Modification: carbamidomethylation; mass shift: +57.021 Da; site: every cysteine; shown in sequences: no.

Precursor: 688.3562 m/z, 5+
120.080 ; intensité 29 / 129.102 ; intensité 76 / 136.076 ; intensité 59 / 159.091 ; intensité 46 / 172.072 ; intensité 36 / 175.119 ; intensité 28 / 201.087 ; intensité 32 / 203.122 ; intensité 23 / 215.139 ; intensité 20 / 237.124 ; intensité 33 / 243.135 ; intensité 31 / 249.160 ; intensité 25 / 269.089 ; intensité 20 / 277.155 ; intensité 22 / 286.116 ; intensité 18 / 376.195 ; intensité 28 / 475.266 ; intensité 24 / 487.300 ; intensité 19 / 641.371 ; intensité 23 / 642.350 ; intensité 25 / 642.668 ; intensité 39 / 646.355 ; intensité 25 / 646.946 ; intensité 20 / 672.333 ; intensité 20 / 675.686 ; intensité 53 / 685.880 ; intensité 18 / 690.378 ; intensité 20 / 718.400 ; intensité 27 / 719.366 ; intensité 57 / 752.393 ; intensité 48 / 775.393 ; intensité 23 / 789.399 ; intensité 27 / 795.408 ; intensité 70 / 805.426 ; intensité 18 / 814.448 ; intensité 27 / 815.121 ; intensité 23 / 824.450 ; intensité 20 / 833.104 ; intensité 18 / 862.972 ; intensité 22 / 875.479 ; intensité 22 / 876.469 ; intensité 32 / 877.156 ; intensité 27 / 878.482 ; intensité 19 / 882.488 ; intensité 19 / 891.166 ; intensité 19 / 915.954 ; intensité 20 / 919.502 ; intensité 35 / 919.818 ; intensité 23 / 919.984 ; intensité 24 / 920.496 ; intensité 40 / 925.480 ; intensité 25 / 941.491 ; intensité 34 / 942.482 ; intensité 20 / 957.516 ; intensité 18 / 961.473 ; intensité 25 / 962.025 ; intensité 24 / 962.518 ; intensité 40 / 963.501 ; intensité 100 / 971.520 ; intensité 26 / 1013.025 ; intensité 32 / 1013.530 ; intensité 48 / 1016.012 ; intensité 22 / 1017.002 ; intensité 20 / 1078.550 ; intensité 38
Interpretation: VKNWLGNEIEVMVSTEEAKRHLNDLLEDR
Match confidence: strong
Mods: none | Share of listed intensity explained: 34% | Backbone bonds with an ion: 9 of 28 | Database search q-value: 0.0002 | Source protein: Chromosome-associated kinesin KIF4A (KIF4A, O95239) | Observed mass: 3436.745 Da | Stretches of unproven order: V1-L5, G6-E8, T15-D28
Fragment ions: 175.119 = y1; 919.984 = y15(2+); 963.501 = y16(2+); 642.668 = y16(3+); 1013.025 = y17(2+); 675.686 = y17(3+); 1078.550 = y18(2+); 719.366 = y18(3+); 752.393 = y19(3+); 795.408 = y20(3+); 833.104 = y21(3+); 641.371 = b5; 941.491 = b8; 159.091 = immonium W; 1013.530 = y17(2+)+i

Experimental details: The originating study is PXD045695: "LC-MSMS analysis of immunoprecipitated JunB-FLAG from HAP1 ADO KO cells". In terms of species, the sample is from Homo sapiens. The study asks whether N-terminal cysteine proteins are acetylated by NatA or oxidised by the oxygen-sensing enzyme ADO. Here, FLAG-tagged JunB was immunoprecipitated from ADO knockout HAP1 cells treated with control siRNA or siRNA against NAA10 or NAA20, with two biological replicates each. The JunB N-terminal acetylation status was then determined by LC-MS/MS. Recorded for this sample: strain: HAP1; material: cells; genotype: ADO knockout, transfected with JUNB-FLAG plasmid; health: chronic myelogenous leukemia derived cell line; treatment: non-targeting control siRNA; dose: 25 nM siRNA; medium: IMDM; extract: JUNB-FLAG immunoprecipitation (Flag-Trap), Arg-C digest. Fragment spectra were generated by HCD and measured on Orbitrap Eclipse.